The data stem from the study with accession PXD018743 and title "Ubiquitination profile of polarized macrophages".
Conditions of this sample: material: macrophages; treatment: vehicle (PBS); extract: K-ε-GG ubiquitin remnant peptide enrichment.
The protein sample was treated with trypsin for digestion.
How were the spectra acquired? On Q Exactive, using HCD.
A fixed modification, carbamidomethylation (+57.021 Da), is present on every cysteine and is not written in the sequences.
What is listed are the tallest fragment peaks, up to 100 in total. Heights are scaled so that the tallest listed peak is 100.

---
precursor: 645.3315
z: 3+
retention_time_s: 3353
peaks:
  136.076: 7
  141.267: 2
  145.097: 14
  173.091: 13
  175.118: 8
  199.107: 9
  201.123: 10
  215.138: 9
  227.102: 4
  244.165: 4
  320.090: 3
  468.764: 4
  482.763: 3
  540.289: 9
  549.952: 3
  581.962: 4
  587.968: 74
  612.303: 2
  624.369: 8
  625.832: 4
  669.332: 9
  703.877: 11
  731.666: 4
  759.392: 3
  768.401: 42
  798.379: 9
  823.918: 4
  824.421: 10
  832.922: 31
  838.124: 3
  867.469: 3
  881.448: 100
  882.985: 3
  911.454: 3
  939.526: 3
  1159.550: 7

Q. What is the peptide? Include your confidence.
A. ATPEERPK(+114.04)LEEFFAR [secure, 99%]

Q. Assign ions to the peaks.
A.
175.12  y(1)
540.29  y(4)
669.33  y(5)
798.38  y(6)
911.45  y(7)
625.83  y(9)(2+)
703.88  y(10)(2+)
768.40  y(11)(2+)
832.92  y(12)(2+)
881.45  y(13)(2+)
587.97  y(13)(3+)
173.09  b(2)
759.39  y(11)-H2O(2+)
823.92  y(12)-H2O(2+)
145.10  a(2)
199.11  internal-TP
227.10  internal-PE